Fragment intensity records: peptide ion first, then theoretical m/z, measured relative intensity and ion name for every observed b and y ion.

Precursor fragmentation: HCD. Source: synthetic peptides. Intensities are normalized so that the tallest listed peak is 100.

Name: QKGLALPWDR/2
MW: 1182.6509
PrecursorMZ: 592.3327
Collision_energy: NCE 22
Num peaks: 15
175.12 15 y(1)
257.16 11 b(2)
290.15 2 y(2)
314.18 4 b(3)
427.27 10 b(4)
476.23 3 y(3)
498.30 5 b(5)
528.30 13 y(9)++
573.28 100 y(4)
611.39 17 b(6)
686.36 29 y(5)
757.40 38 y(6)
870.48 6 y(7)
927.50 74 y(8)
1009.55 6 b(9)

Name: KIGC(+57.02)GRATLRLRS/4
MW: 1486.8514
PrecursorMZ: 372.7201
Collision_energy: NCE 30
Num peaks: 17
242.19 1 b(2)
262.15 1 y(2)
266.17 1 y(4)++
322.71 1 y(5)++
343.88 1 y(9)+++
375.24 1 y(3)
397.22 1 y(10)+++
408.76 1 y(7)++
409.58 1 b(11)+++
416.23 49 y(11)+++
422.73 1 b(8)++
453.93 100 y(12)+++
479.27 1 b(9)++
515.32 1 y(9)++
595.33 1 y(10)++
623.84 1 y(11)++
672.36 1 b(6)

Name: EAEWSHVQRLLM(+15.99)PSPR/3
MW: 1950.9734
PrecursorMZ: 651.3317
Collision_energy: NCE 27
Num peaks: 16
175.12 13 y(1)
201.09 21 b(2)
330.13 21 b(3)
456.26 25 y(4)
493.28 13 y(8)++
516.21 6 b(4)
557.31 32 y(9)++
562.27 11 b(9)++
603.29 16 y(5)
606.85 50 y(10)++
618.81 9 b(10)++
675.38 53 y(11)++
718.89 100 y(12)++
811.93 58 y(13)++
839.37 5 b(7)
876.45 39 y(14)++

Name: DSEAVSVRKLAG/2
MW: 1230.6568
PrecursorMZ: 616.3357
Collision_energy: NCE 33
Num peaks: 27
147.08 7 y(2)
203.07 42 b(2)
260.16 4 y(3)
322.22 1 y(6)++
332.11 69 b(3)
365.73 9 y(7)++
388.26 6 y(4)
403.15 82 b(4)
415.27 17 y(8)++
422.71 1 b(8)++
450.78 32 y(9)++
486.76 1 b(9)++
502.21 8 b(5)
515.31 22 y(10)++
543.30 27 b(10)++
544.36 15 y(5)
558.82 22 y(11)++
578.82 11 b(11)++
589.25 2 b(6)
643.42 16 y(6)
730.46 100 y(7)
829.53 52 y(8)
844.42 3 b(8)
900.56 39 y(9)
972.51 9 b(9)
1029.61 8 y(10)
1085.59 1 b(10)